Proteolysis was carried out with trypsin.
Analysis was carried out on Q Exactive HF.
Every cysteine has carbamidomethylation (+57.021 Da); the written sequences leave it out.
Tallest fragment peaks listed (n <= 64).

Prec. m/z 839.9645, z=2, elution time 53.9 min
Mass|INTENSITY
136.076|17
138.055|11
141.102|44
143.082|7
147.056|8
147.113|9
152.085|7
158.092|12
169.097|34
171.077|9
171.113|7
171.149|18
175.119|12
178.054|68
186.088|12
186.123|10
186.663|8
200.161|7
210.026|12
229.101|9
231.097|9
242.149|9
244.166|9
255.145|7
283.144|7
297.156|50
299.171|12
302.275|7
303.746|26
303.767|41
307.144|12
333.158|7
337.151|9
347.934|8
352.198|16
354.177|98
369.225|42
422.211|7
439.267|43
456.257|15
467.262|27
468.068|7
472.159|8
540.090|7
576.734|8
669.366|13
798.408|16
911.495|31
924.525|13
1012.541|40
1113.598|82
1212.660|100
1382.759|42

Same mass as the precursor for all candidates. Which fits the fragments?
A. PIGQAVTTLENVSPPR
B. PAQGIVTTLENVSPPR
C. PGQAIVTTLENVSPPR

B
Compare the matched b and y ions: 10 for A, 14 for B and 12 for C.

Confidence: secure
Explained peaks: 1212.660 -> y11+ | 354.177 -> b4+ | 1113.598 -> y10+ | 297.156 -> b3+ | 141.102 -> a2+ | 439.267 -> a5+ | 369.225 -> y3+ | 1382.759 -> y13+ | 1012.541 -> y9+ | 169.097 -> b2+ | 911.495 -> y8+ | 467.262 -> b5+ | 798.408 -> y7+ | 352.198 -> y3-NH3+ | 456.257 -> y4+ | 669.366 -> y6+ | 186.088 -> int(QG) | 158.092 -> y1-NH3+ | 175.119 -> y1+ | 299.171 -> int(QGI) | 337.151 -> b4-NH3+ | 171.113 -> int(GI) | 255.145 -> y2-NH3+